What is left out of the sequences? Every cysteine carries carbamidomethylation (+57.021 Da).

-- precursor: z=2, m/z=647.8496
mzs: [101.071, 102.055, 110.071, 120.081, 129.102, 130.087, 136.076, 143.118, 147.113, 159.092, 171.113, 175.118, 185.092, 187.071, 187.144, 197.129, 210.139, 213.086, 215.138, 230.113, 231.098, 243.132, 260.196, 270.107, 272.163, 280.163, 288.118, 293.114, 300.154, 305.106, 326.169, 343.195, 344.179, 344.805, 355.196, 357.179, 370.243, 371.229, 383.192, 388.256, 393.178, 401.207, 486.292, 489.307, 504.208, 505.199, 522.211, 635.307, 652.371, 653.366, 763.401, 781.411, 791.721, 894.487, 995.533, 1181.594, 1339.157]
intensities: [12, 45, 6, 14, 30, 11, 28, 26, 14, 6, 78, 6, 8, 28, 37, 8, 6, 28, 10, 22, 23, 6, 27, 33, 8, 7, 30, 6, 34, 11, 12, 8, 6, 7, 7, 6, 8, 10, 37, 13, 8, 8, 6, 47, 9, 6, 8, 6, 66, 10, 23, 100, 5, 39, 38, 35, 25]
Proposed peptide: LGETIEYTQIK 99%
Calculated mass: 1293.6816 Da
Explained intensity: 86%
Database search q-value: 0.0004
From protein: Cullin-1 (SMACR_07196, A0A8S8ZRM1)
Residues the ladder does not order: none
Fragment annotation:
y6 781.411
b2 171.113
y5 652.371
y4 489.307
E immonium 102.055
y7 894.487
y8 995.533
int(TI-CO) 187.144
b4-H2O 383.192
y10 1181.594
b3 300.154
int(GET-H2O) 270.107
int(GET) 288.118
y1-H2O 129.102
int(ET-H2O) 213.086
Y immonium 136.076
int(GE) 187.071
y2 260.196
a2 143.118
int(ET) 231.098
y6-H2O 763.401
int(TQ) 230.113
y1 147.113
y3 388.256
Q immonium 101.071
int(ETI-H2O) 326.169
y1-NH3 130.087
int(TI) 215.138
y3-NH3 371.229
int(TI-H2O) 197.129
b4 401.207
int(TQI) 343.195
a3 272.163
y3-H2O 370.243
int(YTQ) 393.178
int(EY) 293.114
int(IE) 243.132
int(ETI) 344.179

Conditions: Derived from Sordaria macrospora. The study compares the proteomes of wild-type Sordaria macrospora sexual spores (ascospores) and vegetative mycelium to understand spore stress resistance. Three biological replicates per stage were analysed by label-free quantitative LC-MS after gel fractionation of each sample. Sample conditions: genotype: wild type; medium: SWG medium. Peptides were generated by digestion with trypsin. MS2 spectra: HCD, acquired on Q Exactive HF.